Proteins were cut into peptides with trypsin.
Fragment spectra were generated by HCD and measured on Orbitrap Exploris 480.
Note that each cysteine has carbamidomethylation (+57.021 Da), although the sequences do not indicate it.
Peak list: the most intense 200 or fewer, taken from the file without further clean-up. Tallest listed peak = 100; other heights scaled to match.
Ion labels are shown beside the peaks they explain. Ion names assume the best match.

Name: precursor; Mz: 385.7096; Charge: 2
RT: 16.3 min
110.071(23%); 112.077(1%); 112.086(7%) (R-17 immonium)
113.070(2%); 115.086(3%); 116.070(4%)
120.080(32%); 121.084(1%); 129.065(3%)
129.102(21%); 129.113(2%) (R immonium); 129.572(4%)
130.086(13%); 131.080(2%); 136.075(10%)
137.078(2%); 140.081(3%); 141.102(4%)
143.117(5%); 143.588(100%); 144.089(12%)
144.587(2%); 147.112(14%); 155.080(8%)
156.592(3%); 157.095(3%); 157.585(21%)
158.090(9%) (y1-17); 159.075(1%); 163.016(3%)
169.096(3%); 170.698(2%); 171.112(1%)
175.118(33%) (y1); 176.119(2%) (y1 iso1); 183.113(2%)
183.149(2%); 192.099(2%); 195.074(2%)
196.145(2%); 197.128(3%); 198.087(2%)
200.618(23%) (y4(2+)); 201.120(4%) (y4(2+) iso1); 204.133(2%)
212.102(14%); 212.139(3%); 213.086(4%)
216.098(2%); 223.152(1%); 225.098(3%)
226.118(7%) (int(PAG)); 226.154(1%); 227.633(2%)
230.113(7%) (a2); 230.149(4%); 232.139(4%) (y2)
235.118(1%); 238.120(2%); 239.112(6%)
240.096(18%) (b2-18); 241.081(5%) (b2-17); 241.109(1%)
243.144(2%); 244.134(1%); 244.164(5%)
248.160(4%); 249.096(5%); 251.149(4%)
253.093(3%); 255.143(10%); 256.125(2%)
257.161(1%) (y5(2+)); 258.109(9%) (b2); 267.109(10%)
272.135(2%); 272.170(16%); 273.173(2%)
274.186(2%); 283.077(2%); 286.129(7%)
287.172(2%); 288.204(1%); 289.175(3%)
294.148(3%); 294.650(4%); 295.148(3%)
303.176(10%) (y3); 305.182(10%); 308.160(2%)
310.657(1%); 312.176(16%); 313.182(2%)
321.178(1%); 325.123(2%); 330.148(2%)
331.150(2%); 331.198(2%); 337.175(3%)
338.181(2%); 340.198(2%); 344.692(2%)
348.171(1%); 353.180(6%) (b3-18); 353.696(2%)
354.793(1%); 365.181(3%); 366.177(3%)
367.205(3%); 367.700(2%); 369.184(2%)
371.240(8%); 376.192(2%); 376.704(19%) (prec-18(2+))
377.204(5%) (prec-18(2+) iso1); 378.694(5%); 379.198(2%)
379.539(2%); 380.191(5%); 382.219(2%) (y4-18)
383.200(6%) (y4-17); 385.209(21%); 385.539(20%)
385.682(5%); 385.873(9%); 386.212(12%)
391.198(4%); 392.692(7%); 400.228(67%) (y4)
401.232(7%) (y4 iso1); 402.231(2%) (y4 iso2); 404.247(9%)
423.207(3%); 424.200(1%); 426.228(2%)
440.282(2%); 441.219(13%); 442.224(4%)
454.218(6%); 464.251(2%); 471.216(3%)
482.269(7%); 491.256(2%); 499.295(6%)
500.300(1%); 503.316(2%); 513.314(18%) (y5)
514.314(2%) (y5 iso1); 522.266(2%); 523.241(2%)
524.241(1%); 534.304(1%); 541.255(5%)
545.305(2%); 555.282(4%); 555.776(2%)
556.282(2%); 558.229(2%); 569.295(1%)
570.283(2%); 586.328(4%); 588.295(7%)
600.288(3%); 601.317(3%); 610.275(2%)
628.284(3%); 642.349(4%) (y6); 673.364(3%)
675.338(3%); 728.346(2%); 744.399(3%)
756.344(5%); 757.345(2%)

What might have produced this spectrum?
QEIPAGR (very strong)

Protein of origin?
Protein TASOR 2 (TASOR2, Q5VWN6), residues 1683 to 1689.

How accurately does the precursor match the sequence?
The error is -4.7 ppm, given a calculated m/z of 385.7114.